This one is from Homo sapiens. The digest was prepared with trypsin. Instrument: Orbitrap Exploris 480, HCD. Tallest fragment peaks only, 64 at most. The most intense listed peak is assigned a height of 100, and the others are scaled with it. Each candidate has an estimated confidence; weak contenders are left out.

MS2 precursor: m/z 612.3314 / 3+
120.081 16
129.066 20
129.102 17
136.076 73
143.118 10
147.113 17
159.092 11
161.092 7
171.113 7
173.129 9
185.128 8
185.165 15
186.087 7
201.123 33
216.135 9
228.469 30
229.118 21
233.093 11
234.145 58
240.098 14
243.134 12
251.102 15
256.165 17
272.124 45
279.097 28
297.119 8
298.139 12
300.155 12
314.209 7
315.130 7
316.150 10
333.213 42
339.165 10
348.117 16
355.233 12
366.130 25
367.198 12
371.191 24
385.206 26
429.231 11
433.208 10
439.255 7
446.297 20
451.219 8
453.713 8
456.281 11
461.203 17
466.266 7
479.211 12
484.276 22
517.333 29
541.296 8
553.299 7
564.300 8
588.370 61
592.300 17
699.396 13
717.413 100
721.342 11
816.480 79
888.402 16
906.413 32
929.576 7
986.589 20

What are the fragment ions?
y1+ +K (147.113), y2+ +S (234.145), y3+ +V (333.213), y4+ +L (446.297), y5+ +A (517.333), y6+ +A (588.370), y7+ +E (717.413), y8+ +V (816.480), y9+ +L (929.576), y10+ +G (986.589), b2+ +YD (279.097), b3+ +S (366.130), b4+ +L (479.211), b5+ +L (592.300), b6+ +E (721.342), b8+ +QG (906.413), y1-H2O+ (129.102), y2-H2O+ (216.135), y7-H2O+ (699.396), y9-H2O++ (456.281), b3-H2O+ (348.117), b4-H2O+ (461.203), b8-H2O+ (888.402), a2+ (251.102), a4+ (451.219), a5+ (564.300), internal GL-CO (143.118), internal GL (171.113), internal SL-CO (173.129), internal AL (185.128), internal QG (186.087), internal SL (201.123), internal VE (229.118), internal LE (243.134), internal AAL (256.165), internal EAA (272.124), internal EQG-H2O (297.119), internal DSL-H2O (298.139), internal VEA (300.155), internal SLL (314.209), internal EQG (315.130), internal DSL (316.150), internal AALV (355.233), internal LEQ (371.191), internal EAAL (385.206), internal DSLL (429.231), internal LLEQ (484.276), immonium Y (136.076)

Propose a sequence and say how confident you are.
YDSLLEQGLVEAALVSK
Posterior probability: 0.99
Alternatives: none close

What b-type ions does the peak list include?
b2, b3, b4, b5, b6 and b8.

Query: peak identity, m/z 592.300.
Assignment for m/z 592.300: b5+, i.e. the first 5 residues (YDSLL), charge 1+.

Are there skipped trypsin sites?
No.